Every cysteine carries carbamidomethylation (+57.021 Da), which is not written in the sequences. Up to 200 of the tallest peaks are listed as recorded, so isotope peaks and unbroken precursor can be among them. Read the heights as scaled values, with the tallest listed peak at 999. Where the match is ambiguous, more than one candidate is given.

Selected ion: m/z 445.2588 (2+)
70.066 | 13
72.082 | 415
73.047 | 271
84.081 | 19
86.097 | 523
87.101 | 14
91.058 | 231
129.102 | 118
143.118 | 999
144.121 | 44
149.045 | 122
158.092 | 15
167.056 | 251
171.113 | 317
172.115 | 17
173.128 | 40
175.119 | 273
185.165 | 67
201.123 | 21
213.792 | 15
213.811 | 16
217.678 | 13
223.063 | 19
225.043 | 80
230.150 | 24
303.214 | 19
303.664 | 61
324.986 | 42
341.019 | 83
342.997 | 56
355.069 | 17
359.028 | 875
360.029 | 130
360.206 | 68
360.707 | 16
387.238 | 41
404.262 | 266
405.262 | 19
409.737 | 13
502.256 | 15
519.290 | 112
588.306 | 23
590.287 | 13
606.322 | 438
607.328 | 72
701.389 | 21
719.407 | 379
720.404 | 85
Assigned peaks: y1 (175.119), y2 (303.214), y3 (404.262), y4 (519.290), y5 (606.322), y5(2+) (303.664), y6 (719.407), y6(2+) (360.206), y7(2+) (409.737), b2 (171.113), y1-NH3 (158.092), y3-NH3 (387.238), y5-H2O (588.306), y6-H2O (701.389), a2 (143.118), internal-LS-CO (173.128), internal-LS (201.123), internal-TK (230.150), immonium V (72.082), immonium K-NH3 (84.081), immonium L/I (86.097), immonium L/I M+1 (87.101), a2 M+1 (144.121), b2 M+1 (172.115), y6(2+) M+1 (360.707), y3 M+1 (405.262), y5 M+1 (607.328), y6 M+1 (720.404)
Best candidate: AVLSDTKR (0.99)
PTMs: none; Intensity explained: 64%; Backbone bonds with an ion: 7 of 7; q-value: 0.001

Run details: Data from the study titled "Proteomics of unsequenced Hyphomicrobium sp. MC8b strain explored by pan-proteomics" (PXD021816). Origin (species): Hyphomicrobium sp. MC8b. The sample: strain: MC8b; material: cells; medium: mineral minimal medium; time: exponential phase; genome: PRJEB40967. Proteins were digested with trypsin. What were the spectra measured on? Q Exactive HF.